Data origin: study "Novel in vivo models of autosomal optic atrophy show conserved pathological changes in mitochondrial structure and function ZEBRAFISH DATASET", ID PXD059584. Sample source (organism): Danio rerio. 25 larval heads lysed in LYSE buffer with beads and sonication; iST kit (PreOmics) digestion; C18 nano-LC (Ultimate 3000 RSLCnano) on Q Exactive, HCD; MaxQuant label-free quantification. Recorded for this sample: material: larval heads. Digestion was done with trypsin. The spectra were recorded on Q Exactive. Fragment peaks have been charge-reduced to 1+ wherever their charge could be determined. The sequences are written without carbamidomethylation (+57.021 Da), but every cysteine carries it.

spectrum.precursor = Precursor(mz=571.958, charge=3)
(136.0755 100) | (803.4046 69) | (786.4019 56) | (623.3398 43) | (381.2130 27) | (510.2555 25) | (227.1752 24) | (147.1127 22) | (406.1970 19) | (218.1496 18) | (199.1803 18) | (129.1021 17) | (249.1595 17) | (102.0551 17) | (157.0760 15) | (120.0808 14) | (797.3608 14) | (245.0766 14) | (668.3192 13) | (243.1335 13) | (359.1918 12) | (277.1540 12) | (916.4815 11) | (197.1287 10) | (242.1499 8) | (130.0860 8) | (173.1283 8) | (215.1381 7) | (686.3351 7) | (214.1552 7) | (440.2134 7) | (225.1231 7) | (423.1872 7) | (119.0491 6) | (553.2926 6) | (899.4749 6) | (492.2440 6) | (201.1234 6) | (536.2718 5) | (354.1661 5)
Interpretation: QLESIDELYLEYAK
Match probability: 0.99
Modified residues: none
Formula: C78H120N16O27
Theoretical neutral mass: 1712.8509 Da
Bonds covered: 8 of 13
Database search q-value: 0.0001
Protein match: Alpha-actinin-4 isoform X2 (actn4, A0A8M9QL95)
Location: 512-525
Species: Danio rerio
Order not fixed by the main ion series: Q1-L2, E3-D6, E7-L8
Ion assignments: imm(E) (102.0551), y_1-H2O (129.1021), y_1-NH3 (130.0860), imm(Y) (136.0755), y_1 (147.1127), y_2-NH3 (201.1234), a_2 (214.1552), internal LE-CO (215.1381), y_2 (218.1496), b_2-NH3 (225.1231), b_2 (242.1499), internal LE (243.1335), internal DE (245.0766), internal LY-CO (249.1595), internal LY (277.1540), b_3-NH3 (354.1661), y_3 (381.2130), internal ELY (406.1970), b_4-H2O (440.2134), y_4-H2O (492.2440), y_4 (510.2555), b_5-H2O (553.2926), y_5 (623.3398), b_6-H2O (668.3192), b_6 (686.3351), y_6 (786.4019), b_7-H2O (797.3608)